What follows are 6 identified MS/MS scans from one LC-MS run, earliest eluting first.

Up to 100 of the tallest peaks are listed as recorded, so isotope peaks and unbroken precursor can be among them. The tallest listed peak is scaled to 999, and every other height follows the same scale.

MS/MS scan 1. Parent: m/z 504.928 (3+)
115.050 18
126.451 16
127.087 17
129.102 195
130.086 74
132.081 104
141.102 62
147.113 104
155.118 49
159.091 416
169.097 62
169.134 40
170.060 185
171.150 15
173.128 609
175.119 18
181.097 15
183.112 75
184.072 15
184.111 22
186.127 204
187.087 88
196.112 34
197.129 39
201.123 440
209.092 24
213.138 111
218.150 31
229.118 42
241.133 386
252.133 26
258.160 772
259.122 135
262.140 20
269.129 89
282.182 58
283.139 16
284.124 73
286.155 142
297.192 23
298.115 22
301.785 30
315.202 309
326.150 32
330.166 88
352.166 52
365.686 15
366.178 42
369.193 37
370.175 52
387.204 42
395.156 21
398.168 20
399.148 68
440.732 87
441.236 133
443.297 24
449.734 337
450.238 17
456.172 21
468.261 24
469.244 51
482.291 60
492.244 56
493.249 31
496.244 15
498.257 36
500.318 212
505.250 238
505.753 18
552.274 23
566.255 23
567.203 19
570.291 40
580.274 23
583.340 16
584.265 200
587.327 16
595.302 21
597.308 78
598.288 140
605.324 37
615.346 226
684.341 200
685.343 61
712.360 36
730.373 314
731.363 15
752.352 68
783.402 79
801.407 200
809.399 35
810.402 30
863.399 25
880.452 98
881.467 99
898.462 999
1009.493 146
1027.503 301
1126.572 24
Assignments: 147.113 [y1 +K]; 218.150 [y2 +A]; 315.202 [y3 +P]; 443.297 [y4 +K]; 500.318 [y5 +G]; 615.346 [y6 +D]; 730.373 [y7 +D]; 365.686 [y7++]; 801.407 [y8 +A]; 898.462 [y9 +P]; 449.734 [y9++]; 1027.503 [y10 +E]; 1126.572 [y11 +V]; 286.155 [b2 +WV]; 387.204 [b3 +T]; 712.360 [b6 +VEP]; 783.402 [b7 +A]; 129.102 [y1-H2O]; 130.086 [y1-NH3]; 201.123 [y2-NH3]; 297.192 [y3-H2O]; 880.452 [y9-H2O]; 440.732 [y9-H2O++]; 1009.493 [y10-H2O]; 369.193 [b3-H2O]; 468.261 [b4-H2O]; 597.308 [b5-H2O]; 258.160 [a2]; 141.102 [int PA-CO]; 169.097 [int PA]; 229.118 [int VE]; 284.124 [int PAD]; 330.166 [int TVE]; 399.148 [int PADD]; 456.172 [int PADDG]; 584.265 [int PADDGK]; 159.091 [imm W]; 450.238 [y9++ iso1]
Candidate peptides:
* WVTVEPADDGKPAK (almost certain, 99%)
Intensity explained: 60%; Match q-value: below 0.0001; Observed mass: 1511.762 Da; Residues the ladder does not order: W1-V2

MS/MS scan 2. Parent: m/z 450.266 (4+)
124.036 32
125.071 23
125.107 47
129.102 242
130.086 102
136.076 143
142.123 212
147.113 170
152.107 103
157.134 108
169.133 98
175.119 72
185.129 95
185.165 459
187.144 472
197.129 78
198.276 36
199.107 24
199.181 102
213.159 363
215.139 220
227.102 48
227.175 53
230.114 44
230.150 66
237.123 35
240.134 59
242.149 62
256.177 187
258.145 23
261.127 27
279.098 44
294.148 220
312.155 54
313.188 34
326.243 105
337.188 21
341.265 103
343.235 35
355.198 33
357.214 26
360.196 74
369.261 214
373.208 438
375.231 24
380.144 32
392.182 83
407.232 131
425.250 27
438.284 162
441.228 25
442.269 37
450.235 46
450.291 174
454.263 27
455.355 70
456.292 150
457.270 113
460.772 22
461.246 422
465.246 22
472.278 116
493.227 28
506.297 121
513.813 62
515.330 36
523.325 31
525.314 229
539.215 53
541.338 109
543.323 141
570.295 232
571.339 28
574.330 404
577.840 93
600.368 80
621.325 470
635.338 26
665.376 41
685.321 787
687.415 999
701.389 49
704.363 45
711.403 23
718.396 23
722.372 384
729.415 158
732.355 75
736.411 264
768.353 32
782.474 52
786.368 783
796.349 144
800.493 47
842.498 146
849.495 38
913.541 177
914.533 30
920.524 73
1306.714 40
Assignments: 147.113 [y1 +K]; 373.208 [y3 +PE]; 472.278 [y4 +V]; 600.368 [y5 +K]; 729.415 [y6 +E]; 842.498 [y7 +L]; 913.541 [y8 +A]; 457.270 [y8++]; 513.813 [y9++ +I]; 577.840 [y11++ +GA]; 256.177 [b2 +RV]; 369.261 [b3 +I]; 456.292 [b4 +S]; 543.323 [b5 +S]; 701.389 [b7 +TG]; 129.102 [y1-H2O]; 130.086 [y1-NH3]; 258.145 [y2-H2O]; 355.198 [y3-H2O]; 454.263 [y4-H2O]; 711.403 [y6-H2O]; 438.284 [b4-H2O]; 525.314 [b5-H2O]; 341.265 [a3]; 515.330 [a5]; 230.114 [int TGA]; 242.149 [int GAI]; 313.188 [int GAIA]; 357.214 [int EKV]; 442.269 [int ALEK]
Candidate peptides:
* RVISSTGAIALEKVPEK (almost certain, 99%)
Intensity explained: 26%; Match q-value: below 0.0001; Observed mass: 1797.035 Da; Residues the ladder does not order: R1-V2, P15-E16
Probable second peptide in the scan: VIIITGGAR, charge 2, m/z 450.29; its peaks: 175.119 [y1]; 213.159 [b2]; 326.243 [b3]; 360.196 [y4]; 461.246 [y5]; 574.330 [y6]; 687.415 [y7]; 800.493 [y8]

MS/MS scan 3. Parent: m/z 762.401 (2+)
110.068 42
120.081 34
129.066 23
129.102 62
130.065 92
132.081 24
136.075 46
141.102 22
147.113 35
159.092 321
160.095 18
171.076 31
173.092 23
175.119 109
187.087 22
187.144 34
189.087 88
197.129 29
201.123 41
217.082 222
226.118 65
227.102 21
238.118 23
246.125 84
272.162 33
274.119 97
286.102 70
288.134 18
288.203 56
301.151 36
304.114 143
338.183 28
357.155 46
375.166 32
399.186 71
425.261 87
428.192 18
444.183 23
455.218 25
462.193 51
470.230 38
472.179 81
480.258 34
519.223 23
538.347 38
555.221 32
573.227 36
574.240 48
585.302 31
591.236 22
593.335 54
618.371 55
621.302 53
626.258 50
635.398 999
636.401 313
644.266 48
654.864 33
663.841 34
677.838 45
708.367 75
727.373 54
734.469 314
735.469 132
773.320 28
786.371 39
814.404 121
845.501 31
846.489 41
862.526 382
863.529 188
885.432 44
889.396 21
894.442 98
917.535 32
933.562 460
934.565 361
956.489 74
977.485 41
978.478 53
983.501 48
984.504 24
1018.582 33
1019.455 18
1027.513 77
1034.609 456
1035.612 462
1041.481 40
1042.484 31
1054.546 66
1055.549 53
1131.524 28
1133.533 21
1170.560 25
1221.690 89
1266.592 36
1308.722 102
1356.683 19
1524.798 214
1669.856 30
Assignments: 175.119 [y1 +R]; 288.203 [y2 +L]; 425.261 [y3 +H]; 538.347 [y4 +L]; 635.398 [y5 +P]; 734.469 [y6 +V]; 862.526 [y7 +Q]; 933.562 [y8 +A]; 1034.609 [y9 +T]; 217.082 [b2 +SE]; 304.114 [b3 +S]; 591.236 [b5 +WT]; 889.396 [b8 +AQV]; 618.371 [y5-NH3]; 845.501 [y7-NH3]; 286.102 [b3-H2O]; 472.179 [b4-H2O]; 573.227 [b5-H2O]; 644.266 [b6-H2O]; 189.087 [a2]; 173.092 [int TA]; 197.129 [int VP]; 246.125 [int SW-CO]; 274.119 [int SW]; 288.134 [int WT]; 301.151 [int TAQ]; 357.155 [int SWT-H2O]; 375.166 [int SWT]; 159.092 [imm W]; 160.095 [imm W iso1]; 636.401 [y5 iso1]; 735.469 [y6 iso1]; 863.529 [y7 iso1]; 934.565 [y8 iso1]; 1035.612 [y9 iso1]
Candidate peptides:
* SESWTAQVPLHLR (almost certain, 99%)
Intensity explained: 66%; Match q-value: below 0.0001; Observed mass: 1522.787 Da; Residues the ladder does not order: S1-E2

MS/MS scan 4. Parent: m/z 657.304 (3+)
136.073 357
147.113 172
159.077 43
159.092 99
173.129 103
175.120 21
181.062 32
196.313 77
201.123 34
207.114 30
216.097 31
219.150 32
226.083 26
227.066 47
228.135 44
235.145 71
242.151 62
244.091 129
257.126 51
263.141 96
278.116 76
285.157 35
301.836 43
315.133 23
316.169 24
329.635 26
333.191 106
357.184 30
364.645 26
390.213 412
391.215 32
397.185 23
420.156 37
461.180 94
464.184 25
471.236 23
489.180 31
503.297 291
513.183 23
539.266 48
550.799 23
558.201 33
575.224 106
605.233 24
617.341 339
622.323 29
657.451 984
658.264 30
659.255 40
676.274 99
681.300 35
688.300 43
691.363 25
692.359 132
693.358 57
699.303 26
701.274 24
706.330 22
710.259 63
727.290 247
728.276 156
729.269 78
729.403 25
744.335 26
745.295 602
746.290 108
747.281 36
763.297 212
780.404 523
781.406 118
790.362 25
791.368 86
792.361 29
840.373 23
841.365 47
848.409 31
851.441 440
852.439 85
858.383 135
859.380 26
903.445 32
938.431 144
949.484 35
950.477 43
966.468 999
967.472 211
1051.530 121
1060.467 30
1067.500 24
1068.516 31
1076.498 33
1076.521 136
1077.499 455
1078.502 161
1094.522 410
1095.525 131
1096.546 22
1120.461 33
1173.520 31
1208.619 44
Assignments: 147.113 [y1 +K]; 333.191 [y2 +W]; 390.213 [y3 +G]; 503.297 [y4 +L]; 617.341 [y5 +N]; 780.404 [y6 +Y]; 851.441 [y7 +A]; 966.468 [y8 +D]; 1094.522 [y9 +Q]; 257.126 [b3 +AGQ]; 461.180 [b5 +GM[Oxidation]]; 575.224 [b6 +N]; 676.274 [b7 +T]; 763.297 [b8 +S]; 316.169 [y2-NH3]; 1076.521 [y9-H2O]; 1077.499 [y9-NH3]; 397.185 [b5-CH4SO]; 558.201 [b6-NH3]; 699.303 [b8-CH4SO]; 745.295 [b8-H2O]; 858.383 [b9-H2O]; 173.129 [int SI-CO]; 201.123 [int SI]; 216.097 [int NT]; 228.135 [int NL]; 242.151 [int IQ]; 244.091 [int QD]; 278.116 [int YN]; 285.157 [int NLG]; 420.156 [int GM[Oxidation]NT]; 471.236 [int NLGW]; 136.073 [imm Y]; 159.092 [imm W]; 391.215 [y3 iso1]; 781.406 [y6 iso1]; 852.439 [y7 iso1]; 859.380 [b9-H2O iso1]; 967.472 [y8 iso1]; 1078.502 [y9-NH3 iso1]; 1095.525 [y9 iso1]
Candidate peptides:
* AGQGM[Oxidation]NTSIQDAYNLGWK (almost certain, 99%)
Intensity explained: 66%; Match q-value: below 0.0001; Observed mass: 1968.890 Da; Residues the ladder does not order: A1-Q3, G4-M5

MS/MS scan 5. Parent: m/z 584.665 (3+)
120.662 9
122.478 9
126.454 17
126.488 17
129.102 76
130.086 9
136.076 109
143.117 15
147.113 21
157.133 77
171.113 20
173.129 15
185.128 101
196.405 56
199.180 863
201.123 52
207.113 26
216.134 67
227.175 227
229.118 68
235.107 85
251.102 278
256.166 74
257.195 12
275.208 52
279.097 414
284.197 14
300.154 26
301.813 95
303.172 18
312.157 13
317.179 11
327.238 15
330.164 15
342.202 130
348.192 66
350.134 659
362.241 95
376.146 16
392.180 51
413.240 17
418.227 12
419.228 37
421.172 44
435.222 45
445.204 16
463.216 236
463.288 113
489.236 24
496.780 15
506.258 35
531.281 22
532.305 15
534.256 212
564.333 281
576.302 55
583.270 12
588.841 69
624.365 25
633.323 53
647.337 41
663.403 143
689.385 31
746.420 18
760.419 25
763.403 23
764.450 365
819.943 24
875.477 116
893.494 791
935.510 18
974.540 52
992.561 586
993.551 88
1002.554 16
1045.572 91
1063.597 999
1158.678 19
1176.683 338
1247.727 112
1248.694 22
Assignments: 147.113 [y1 +K]; 275.208 [y2 +K]; 362.241 [y3 +S]; 463.288 [y4 +T]; 564.333 [y5 +T]; 663.403 [y6 +V]; 764.450 [y7 +T]; 893.494 [y8 +E]; 992.561 [y9 +V]; 496.780 [y9++]; 1063.597 [y10 +A]; 532.305 [y10++]; 1176.683 [y11 +L]; 588.841 [y11++]; 1247.727 [y12 +A]; 624.365 [y12++]; 763.403 [y14++ +DY]; 819.943 [y15++ +L]; 227.175 [b2 +LL]; 342.202 [b3 +D]; 576.302 [b5 +YA]; 689.385 [b6 +L]; 760.419 [b7 +A]; 129.102 [y1-H2O]; 130.086 [y1-NH3]; 257.195 [y2-H2O]; 875.477 [y8-H2O]; 974.540 [y9-H2O]; 1158.678 [y11-H2O]; 199.180 [a2]; 143.117 [int AV-CO]; 157.133 [int AL-CO]; 171.113 [int AV]; 173.129 [int TV-CO]; 185.128 [int AL]; 201.123 [int TV]; 207.113 [int YA-CO]; 216.134 [int SK]; 229.118 [int LD]; 235.107 [int YA]; 251.102 [int DY-CO]; 256.166 [int ALA]; 279.097 [int DY]; 284.197 [int LAV]; 300.154 [int AVE]; 312.157 [int VET-H2O]; 317.179 [int TSK]; 330.164 [int VET]; 348.192 [int YAL]; 350.134 [int DYA]; 392.180 [int LDY]; 413.240 [int LAVE]; 418.227 [int TTSK]; 419.228 [int YALA]; 463.216 [int LDYA]; 136.076 [imm Y]
Candidate peptides:
* LLDYALAVETVTTSKK (almost certain, 99%)
Intensity explained: 89%; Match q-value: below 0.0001; Observed mass: 1750.973 Da; Residues the ladder does not order: none

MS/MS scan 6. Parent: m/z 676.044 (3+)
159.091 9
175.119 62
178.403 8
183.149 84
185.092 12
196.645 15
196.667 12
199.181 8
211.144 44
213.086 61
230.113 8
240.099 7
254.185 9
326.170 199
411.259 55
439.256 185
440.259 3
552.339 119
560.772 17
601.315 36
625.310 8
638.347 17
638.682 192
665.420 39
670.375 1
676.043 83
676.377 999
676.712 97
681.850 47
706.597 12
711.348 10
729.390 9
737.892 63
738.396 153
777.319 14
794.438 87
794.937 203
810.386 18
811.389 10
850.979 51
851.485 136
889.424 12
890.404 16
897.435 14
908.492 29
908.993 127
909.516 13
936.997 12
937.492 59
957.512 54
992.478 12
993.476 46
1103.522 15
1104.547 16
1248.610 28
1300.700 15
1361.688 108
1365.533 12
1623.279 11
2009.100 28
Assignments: 175.119 [y1 +R]; 737.892 [y12++]; 794.438 [y13++ +L]; 908.492 [y15++ +VE]; 638.347 [y16+++ +P]; 211.144 [b2 +LP]; 439.256 [b4 +VE]; 552.339 [b5 +L]; 183.149 [a2]; 411.259 [a4]; 676.043 [prec+++]; 326.170 [int PVE]; 159.091 [imm W]; 440.259 [b4 iso1]
Candidate peptides:
* LPVELRIM[Oxidation]IWEASISPR (highly likely, 90%)
Intensity explained: 27%; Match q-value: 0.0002; Observed mass: 2025.110 Da; Residues the ladder does not order: V3-E4, R6-P16

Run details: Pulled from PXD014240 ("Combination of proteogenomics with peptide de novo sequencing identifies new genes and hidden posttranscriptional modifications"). Origin (species): Sordaria macrospora. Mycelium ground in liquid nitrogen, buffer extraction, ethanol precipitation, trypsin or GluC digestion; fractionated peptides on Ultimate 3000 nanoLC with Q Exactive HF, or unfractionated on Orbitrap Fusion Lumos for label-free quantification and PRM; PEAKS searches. The sample: strain: R19027 (wild type); genotype: wild type; genome: PRJNA391581; material: mycelium; time: 7 days; medium: BMM liquid medium; method: trypsin digestion, pH 8. Proteolysis was carried out with trypsin.